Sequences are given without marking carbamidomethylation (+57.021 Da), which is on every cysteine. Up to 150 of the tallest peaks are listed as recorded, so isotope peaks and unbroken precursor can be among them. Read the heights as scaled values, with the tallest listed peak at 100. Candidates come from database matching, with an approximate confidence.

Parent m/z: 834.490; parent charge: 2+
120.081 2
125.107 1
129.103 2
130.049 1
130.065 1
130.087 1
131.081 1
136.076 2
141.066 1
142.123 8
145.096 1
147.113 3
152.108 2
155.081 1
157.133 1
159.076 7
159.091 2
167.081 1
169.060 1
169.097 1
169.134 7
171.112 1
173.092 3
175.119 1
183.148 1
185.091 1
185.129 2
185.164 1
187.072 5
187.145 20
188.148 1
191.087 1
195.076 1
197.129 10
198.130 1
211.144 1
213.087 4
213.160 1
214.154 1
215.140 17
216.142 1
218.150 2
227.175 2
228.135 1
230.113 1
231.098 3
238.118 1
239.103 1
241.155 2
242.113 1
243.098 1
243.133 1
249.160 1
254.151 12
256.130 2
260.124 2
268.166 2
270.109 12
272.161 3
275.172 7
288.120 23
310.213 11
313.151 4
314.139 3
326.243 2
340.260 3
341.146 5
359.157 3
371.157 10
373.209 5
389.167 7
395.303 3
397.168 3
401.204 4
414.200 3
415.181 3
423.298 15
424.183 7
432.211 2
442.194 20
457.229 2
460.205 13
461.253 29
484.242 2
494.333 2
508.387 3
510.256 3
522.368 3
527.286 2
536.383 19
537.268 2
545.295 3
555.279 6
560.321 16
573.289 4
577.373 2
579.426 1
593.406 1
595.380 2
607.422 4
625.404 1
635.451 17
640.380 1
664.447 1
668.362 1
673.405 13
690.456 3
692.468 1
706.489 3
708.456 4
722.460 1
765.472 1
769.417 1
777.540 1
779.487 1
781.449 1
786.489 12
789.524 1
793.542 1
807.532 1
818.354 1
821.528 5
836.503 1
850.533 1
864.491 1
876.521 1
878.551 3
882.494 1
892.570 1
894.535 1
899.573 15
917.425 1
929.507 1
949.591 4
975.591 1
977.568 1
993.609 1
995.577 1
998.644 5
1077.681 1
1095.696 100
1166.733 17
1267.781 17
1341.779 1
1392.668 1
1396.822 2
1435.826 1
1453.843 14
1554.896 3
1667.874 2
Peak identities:
m/z 129.103: y1-H2O
m/z 130.087: y1-NH3
m/z 131.081: internal TG-CO
m/z 141.066: internal TG-H2O
m/z 145.096: internal TA-CO
m/z 147.113: y1
m/z 155.081: internal TA-H2O
m/z 159.076: internal TG
m/z 159.091: imm W
m/z 169.060: internal GE-H2O
m/z 169.097: internal AP
m/z 173.092: internal TA
m/z 185.164: internal VL-CO
m/z 187.072: internal GE
m/z 187.145: a2
m/z 188.148: a2 M+1
m/z 197.129: b2-H2O
m/z 198.130: b2-H2O M+1
m/z 213.087: internal ET-H2O
m/z 213.160: internal VL
m/z 215.140: b2
m/z 216.142: b2 M+1
m/z 218.150: y2
m/z 227.175: internal LL
m/z 231.098: internal ET
m/z 254.151: b3-H2O
m/z 268.166: internal APV
m/z 270.109: internal TGE-H2O
m/z 272.161: b3
m/z 275.172: y3
m/z 288.120: internal TGE
m/z 310.213: internal PVL
m/z 326.243: internal VLL
m/z 340.260: internal LLL
m/z 359.157: internal GETA
m/z 373.209: a4
m/z 389.167: internal TGET
m/z 401.204: b4
m/z 423.298: internal PVLL
m/z 461.253: y4
m/z 484.242: b5-H2O
m/z 536.383: internal PVLLL
m/z 545.295: a6
m/z 555.279: b6-H2O
m/z 560.321: y5
m/z 573.289: b6
m/z 635.451: internal PVLLLV
m/z 673.405: y6
m/z 769.417: b8
m/z 786.489: y7
m/z 864.491: b9-H2O
m/z 882.494: b9
m/z 899.573: y8
m/z 977.568: b10-H2O
m/z 995.577: b10
m/z 998.644: y9
m/z 1095.696: y10
m/z 1166.733: y11
m/z 1267.781: y12
m/z 1396.822: y13
m/z 1435.826: y14-H2O
m/z 1453.843: y14
m/z 1554.896: y15
Best match: ITGETAPVLLLVWGAK
ID confidence: 99%
PTMs: none
Elemental formula: C79H130N18O21
Monoisotopic mass: 1666.9658 Da
Explained intensity: 72%
Protein: Phosphate transport system permease protein PstA (pstA, A0ABY3Z0I9)
Position in protein: 280-295
Protein's organism: Streptomyces rimosus
Observed mass: 1666.965 Da
Order taken from the database: none

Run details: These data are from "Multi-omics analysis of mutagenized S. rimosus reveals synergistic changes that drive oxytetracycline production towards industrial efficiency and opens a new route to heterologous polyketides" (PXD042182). This one is from Streptomyces rimosus subsp. rimosus. Conditions of this sample: material: cells. Proteolysis was carried out with trypsin. Note that the instrument was Q Exactive HF. Note that fragments of known charge are reported as if singly charged.